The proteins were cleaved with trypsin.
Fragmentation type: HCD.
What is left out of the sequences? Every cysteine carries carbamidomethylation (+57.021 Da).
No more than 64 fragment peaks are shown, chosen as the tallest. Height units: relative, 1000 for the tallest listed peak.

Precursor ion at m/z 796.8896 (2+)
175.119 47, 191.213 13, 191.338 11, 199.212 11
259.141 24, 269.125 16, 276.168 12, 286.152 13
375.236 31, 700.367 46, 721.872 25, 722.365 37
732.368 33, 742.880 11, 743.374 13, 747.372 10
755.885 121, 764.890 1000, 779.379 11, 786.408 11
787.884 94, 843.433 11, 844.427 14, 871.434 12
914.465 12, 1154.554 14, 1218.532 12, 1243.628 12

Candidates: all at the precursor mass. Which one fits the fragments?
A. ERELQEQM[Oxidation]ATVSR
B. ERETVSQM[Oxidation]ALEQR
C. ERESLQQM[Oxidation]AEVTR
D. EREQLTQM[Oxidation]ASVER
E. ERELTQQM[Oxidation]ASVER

ERESLQQM[Oxidation]AEVTR, option C. b and y ions matched in the spectrum: 3 for A, 3 for B, 8 for C, 3 for D and 3 for E.

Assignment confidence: 0.99
What each peak is: y1 (175.119); y2-17 (259.141); b2-17 (269.125); y2 (276.168); b2 (286.152); y3 (375.236); y12-64^2 (700.367); y12^2 (732.368); b6 (743.374); prec-64^2 (764.890); y7-64 (786.408); prec-18^2 (787.884); a7 (843.433); b7 (871.434); b10-64 (1154.554); b10 (1218.532); y11-64 (1243.628)